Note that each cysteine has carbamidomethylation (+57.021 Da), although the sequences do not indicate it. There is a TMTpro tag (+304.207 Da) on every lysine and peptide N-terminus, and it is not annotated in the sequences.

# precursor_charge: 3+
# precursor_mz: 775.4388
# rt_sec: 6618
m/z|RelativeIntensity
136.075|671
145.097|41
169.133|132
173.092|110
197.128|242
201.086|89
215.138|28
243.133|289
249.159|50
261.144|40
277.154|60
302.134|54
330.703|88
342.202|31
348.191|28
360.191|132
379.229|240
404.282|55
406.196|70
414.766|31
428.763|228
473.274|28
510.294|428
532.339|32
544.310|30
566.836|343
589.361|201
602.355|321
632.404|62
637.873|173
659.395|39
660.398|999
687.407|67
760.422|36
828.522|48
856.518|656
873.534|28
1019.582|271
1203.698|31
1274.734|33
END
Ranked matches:
1. VGAGAPVYLAAVLEYLTAEI (fairly confident)
Chemical formula: C103[13C]7H175N21[15N]2O31
Calculated mass: 2323.3000 Da
Share of listed intensity explained: 69%
Bonds covered: 9 of 19
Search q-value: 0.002
Measured neutral mass: 2323.295 Da
Specificity: one end was not made by the enzyme
Stretches of unproven order: G2-A3, P6-V7, L9-A10, V12-A18, E19-I20
Peaks accounted for:
136.075  immonium Y
145.097  internal TA-CO
169.133  internal PV-CO
173.092  internal TA
197.128  internal PV
201.086  internal AE
215.138  internal LT
243.133  y2-H2O+
249.159  internal YL-CO
261.144  y2+
277.154  internal YL
302.134  internal TAE
342.202  internal VLE
348.191  internal YLA
360.191  internal PVY
404.282  b1+
406.196  internal LEY
473.274  internal PVYL
532.339  b3+
544.310  internal PVYLA
589.361  b4+
632.404  a5+
660.398  b5+
828.522  a7+
856.518  b7+
1019.582  b8+
1203.698  b10+
1274.734  b11+

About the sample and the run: The origin of the sample is Homo sapiens. The digest was prepared with trypsin. Acquisition: HCD on Orbitrap Exploris 480.